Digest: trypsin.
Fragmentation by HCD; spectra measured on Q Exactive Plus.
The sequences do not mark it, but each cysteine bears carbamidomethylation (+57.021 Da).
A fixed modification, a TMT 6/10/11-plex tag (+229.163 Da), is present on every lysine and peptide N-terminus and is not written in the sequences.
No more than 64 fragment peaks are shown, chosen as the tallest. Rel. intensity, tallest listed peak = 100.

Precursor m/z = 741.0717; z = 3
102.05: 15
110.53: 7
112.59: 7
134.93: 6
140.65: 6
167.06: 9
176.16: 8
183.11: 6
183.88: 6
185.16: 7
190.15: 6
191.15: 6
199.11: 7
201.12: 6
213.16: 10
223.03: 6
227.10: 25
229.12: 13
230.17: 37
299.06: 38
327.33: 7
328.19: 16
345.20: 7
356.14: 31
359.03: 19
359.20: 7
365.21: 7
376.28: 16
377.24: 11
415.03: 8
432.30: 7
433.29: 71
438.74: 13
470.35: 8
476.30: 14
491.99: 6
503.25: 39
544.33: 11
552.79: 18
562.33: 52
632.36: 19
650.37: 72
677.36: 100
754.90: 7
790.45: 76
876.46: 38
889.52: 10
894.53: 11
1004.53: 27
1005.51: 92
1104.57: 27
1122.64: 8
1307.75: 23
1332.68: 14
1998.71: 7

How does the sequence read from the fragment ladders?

Precursor neutral mass is 2220.193 Da (m/z 741.0717, charge state 3+).

y ladder as read from the C-terminus, with water plus a proton (19.018) as the base:
y1 376.28: +357.26 = K(+229.16)
y2 433.29: +57.01 = G
y3 562.33: +129.04 = E
y4 677.36: +115.03 = D
y5 790.45: +113.09 = L/I
y6 889.52: +99.07 = V
y7 1004.53: +115.01 = D
Going from the last y ion to the whole peptide (MH+): 1216.67 = a stretch of undetermined residues

Reading the b ions from the N-terminus, with a proton (1.007) as the start:
b1 377.24: +376.23 = F with the terminal +229.16
b2 476.30: +99.06 = V
b4 650.37: +174.07 = perhaps S + S
b6 876.46: +226.09 = maybe E + P; order not shown
b7 1005.51: +129.05 = E
b8 1104.57: +99.06 = V
b10 1332.68: +228.11 = maybe D + L/I, or E + V, or M + P; order not shown

b 1104.57 plus y 1004.53 differs from the neutral mass plus two protons by 113.11 = L/I

Together the steps give FV[174.07 Da][226.09 Da]EVLDVLDEGK, with each open stretch written as its mass. Each L may be isoleucine.

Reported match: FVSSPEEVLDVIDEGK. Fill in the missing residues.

Gap 174.07 -> SS (174.064)
Gap 226.09 -> PE (226.095)
Total: 2220.193 Da calculated, 2220.193 Da from the precursor.

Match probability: 99%
Peak identities:
102.05	immonium E
185.16	internal-VL-CO
199.11	internal-PE-CO
213.16	internal-VL
227.10	internal-PE
229.12	internal-EV
230.17	whole tag
328.19	internal-VLD
356.14	internal-PEE
376.28	y1+
377.24	b1+
433.29	y2+
476.30	b2+
544.33	y3-H2O+
562.33	y3+
632.36	b4-H2O+
650.37	b4+
677.36	y4+
790.45	y5+
876.46	b6+
889.52	y6+
1004.53	y7+
1005.51	b7+
1104.57	b8+
1332.68	b10+